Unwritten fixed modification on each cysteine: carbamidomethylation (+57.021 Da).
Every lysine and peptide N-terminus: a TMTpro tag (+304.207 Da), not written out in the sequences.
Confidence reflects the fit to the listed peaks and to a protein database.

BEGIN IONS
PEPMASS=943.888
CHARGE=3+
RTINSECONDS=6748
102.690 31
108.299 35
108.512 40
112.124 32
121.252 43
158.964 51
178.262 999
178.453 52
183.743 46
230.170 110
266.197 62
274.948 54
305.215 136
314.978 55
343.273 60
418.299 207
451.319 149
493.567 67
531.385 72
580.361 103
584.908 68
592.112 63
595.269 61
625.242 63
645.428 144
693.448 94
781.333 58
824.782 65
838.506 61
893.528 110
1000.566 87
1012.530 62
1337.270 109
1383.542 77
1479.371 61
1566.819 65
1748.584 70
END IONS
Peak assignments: y1 at 451.319 | y2 at 580.361 | y3 at 693.448 | y5 at 893.528 | b1 at 418.299 | b2 at 531.385 | b3 at 645.428 | b6 at 1000.566 | internal IEKY at 838.506 | whole tag at 305.215
Candidate: ILNPEEIEKYVAEIEK (0.99)
Calculated monoisotopic mass: 2828.6357 Da
Bonds covered: 8 of 15
Protein match: Proteasome subunit alpha type-7 (Psma7, Q9Z2U0)
Neutral mass: 2828.642 Da

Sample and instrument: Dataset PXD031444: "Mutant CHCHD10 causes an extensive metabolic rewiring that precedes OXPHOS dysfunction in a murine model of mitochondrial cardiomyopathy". The sample originates from Mus musculus. Conditions of this sample: material: heart. The digesting enzyme was trypsin. The measurements used Orbitrap Fusion Lumos as the mass spectrometer and HCD for fragmentation.